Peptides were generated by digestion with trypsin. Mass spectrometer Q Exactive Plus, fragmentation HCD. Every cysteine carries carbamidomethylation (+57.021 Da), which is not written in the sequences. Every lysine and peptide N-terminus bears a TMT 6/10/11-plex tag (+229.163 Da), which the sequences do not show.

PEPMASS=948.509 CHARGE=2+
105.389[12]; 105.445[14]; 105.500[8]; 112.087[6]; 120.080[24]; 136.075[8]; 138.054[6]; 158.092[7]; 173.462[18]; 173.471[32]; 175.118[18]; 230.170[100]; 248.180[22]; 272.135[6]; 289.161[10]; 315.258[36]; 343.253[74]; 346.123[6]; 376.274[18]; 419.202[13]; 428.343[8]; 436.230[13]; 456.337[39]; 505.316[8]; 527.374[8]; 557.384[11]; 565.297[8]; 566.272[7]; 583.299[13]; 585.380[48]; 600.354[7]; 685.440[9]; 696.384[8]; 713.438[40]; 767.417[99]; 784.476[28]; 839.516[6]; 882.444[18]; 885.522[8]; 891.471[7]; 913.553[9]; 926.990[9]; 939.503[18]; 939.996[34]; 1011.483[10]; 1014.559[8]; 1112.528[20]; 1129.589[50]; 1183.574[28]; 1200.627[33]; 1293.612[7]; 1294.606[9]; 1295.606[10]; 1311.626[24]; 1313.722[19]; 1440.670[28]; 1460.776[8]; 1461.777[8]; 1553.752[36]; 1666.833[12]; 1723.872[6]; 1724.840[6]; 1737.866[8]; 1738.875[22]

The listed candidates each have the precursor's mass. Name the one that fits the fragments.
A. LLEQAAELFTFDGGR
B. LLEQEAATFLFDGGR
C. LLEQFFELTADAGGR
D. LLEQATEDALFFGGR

Option D. Counting the matched b and y ions gives 12 for A, 10 for B, 10 for C and 24 for D.

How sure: very high, 99%
Fragment matches:
- imm R-NH3, 112.09
- imm F, 120.08
- y1-NH3, 158.09
- y1, 175.12
- intact tag, 230.17
- y3-NH3, 272.14
- y3, 289.16
- a1, 315.26
- b1, 343.25
- internal TED, 346.12
- y4-NH3, 419.20
- a2, 428.34
- y4, 436.23
- b2, 456.34
- a3, 557.38
- y5-NH3, 566.27
- y5, 583.30
- b3, 585.38
- a4, 685.44
- y6, 696.38
- b4, 713.44
- y7, 767.42
- b5, 784.48
- y8, 882.44
- b6, 885.52
- p-H2O(2+), 939.50
- p-NH3(2+), 940.00
- y9, 1011.48
- b7, 1014.56
- y10, 1112.53
- b8, 1129.59
- y11, 1183.57
- b9, 1200.63
- y12-H2O, 1293.61
- y12-NH3, 1294.61
- y12-NH3 isotope, 1295.61
- y12, 1311.63
- b10, 1313.72
- y13, 1440.67
- b11, 1460.78
- b11 isotope, 1461.78
- y14, 1553.75